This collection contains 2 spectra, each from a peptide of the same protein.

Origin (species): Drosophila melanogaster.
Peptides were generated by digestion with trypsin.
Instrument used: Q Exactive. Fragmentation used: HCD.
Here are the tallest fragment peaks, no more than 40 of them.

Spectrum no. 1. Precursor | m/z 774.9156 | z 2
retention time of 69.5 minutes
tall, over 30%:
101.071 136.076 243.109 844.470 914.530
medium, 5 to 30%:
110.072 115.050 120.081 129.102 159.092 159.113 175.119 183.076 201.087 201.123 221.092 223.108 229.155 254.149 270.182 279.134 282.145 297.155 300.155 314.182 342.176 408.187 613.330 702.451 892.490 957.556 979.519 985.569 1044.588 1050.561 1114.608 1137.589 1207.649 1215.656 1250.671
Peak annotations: [(175.119, "y1"), (844.470, "y8"), (957.556, "y9"), (1044.588, "y10"), (1207.649, "y11"), (115.050, "b2"), (243.109, "b3"), (342.176, "b4"), (314.182, "a4"), (201.123, "SI internal"), (101.071, "imm. Q"), (136.076, "imm. Y")]
Best match: GGQVYSIPLGGMLTR (prob. 99%)

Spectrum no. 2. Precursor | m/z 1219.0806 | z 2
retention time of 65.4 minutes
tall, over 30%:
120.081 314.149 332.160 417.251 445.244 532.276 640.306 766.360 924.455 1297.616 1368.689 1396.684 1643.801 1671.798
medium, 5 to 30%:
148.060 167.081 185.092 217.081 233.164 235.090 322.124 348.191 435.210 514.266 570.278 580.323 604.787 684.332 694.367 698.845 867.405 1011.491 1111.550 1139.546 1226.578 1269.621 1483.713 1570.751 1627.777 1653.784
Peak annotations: [(148.060, "y1"), (235.090, "y2"), (322.124, "y3"), (435.210, "y4"), (766.360, "y7"), (867.405, "y8"), (580.323, "b4"), (694.367, "b5"), (924.455, "b7"), (1011.491, "b8"), (1139.546, "b10"), (1226.578, "b11"), (1297.616, "b12"), (1396.684, "b13"), (698.845, "b13 2+"), (1483.713, "b14"), (1570.751, "b15"), (1671.798, "b16"), (217.081, "y2-H2O"), (604.787, "b11-H2O 2+"), (640.306, "b12-H2O 2+"), (1653.784, "b16-H2O"), (1111.550, "a10"), (1269.621, "a12"), (1368.689, "a13"), (1643.801, "a16"), (167.081, "PS-H2O internal"), (185.092, "PS internal"), (314.149, "PSF-H2O internal"), (332.160, "PSF internal"), (348.191, "SFI internal"), (445.244, "PSFI internal"), (532.276, "PSFIS internal"), (120.081, "imm. F")]
Best match: RIFYNTESGASAVSSTPSFISSE (prob. 99%)

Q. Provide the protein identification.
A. Proteasome subunit beta (Prosbeta1, Q95SA6).

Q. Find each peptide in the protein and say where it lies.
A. GGQVYSIPLGGMLTR (123-137), RIFYNTESGASAVSSTPSFISSE (202-224).

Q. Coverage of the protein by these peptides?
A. 38 of 224 residues, which is 17%.